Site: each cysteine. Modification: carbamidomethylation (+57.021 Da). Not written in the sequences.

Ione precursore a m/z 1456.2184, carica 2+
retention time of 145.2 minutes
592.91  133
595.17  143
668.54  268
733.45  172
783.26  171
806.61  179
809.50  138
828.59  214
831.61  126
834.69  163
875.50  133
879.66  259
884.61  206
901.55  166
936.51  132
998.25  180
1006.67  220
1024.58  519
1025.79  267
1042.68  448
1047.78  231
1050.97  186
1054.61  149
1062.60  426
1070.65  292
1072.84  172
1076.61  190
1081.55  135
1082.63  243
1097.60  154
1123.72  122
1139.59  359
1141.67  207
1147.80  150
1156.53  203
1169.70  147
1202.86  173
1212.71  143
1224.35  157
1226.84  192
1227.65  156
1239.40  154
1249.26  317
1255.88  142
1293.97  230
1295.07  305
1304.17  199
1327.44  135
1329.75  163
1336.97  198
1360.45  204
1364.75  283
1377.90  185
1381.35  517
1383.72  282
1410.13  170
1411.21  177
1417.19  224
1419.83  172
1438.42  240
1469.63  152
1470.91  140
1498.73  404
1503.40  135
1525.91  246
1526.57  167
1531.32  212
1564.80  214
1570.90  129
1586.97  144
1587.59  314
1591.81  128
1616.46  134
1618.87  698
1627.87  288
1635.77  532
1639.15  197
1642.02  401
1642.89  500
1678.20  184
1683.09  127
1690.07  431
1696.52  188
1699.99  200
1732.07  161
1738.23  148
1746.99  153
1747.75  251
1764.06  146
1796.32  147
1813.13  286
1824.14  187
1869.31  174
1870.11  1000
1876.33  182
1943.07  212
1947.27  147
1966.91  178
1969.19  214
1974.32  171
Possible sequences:
1. GVSVEAELGTVGGQEDDVVADGIIYADPK[Label:13C(6)15N(2)], tentative, 50%
Assignments: 884.61 [y8], 1070.65 [y10 +AD], 1169.70 [y11 +V], 1383.72 [y13 +DV], 1498.73 [y14 +D], 1627.87 [y15 +E], 1813.13 [y17 +GQ], 1870.11 [y18 +G], 1969.19 [y19 +V], 1042.68 [b11], 1156.53 [b13 +GG], 809.50 [y7-H2O], 1024.58 [b11-H2O], 1081.55 [b12-H2O]

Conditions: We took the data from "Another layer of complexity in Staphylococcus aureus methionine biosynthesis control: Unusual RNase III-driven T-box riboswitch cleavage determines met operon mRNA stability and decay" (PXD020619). The specimen is from Staphylococcus aureus subsp. aureus str. Newman. The peptides come from proteins digested with trypsin. Dissociation method: CID. Fragments were measured at unit resolution, so match them within 0.5 m/z.